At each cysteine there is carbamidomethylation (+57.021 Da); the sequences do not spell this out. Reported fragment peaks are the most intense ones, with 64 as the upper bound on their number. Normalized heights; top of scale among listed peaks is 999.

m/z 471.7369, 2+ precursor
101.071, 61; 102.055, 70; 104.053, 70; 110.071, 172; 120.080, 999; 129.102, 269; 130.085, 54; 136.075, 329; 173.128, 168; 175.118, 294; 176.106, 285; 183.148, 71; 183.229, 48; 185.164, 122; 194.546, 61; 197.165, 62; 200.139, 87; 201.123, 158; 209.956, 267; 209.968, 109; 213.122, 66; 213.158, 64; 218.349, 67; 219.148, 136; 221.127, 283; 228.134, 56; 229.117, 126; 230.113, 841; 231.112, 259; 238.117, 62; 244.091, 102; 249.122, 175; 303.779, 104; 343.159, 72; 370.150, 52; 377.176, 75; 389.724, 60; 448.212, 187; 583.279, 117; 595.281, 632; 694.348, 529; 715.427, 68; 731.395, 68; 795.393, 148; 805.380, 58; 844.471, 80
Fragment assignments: 175.118 y1 | 377.176 y3 | 448.212 y4 | 595.281 y5 | 694.348 y6 | 795.393 y7 | 249.122 b2 | 231.112 b2-H2O | 221.127 a2 | 173.128 int(TV-CO) | 201.123 int(TV) | 120.080 imm. F
Peptide matches:
1. FTVFASDR	99%
Mods: none | Share of listed intensity explained: 47% | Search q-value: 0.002 | Termini: one end was not made by the enzyme | Order taken from the database: S6-D7

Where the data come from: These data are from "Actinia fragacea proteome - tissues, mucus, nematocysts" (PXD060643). Sample from Actinia fragacea. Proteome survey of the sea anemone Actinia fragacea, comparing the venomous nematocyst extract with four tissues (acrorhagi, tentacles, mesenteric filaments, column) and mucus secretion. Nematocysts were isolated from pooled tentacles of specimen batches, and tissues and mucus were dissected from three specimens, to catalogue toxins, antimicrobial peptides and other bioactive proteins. Recorded for this sample: extract: SDT buffer protein extract, trypsin digest. Digestion: trypsin. Instrument: Q Exactive HF (fragmentation by HCD).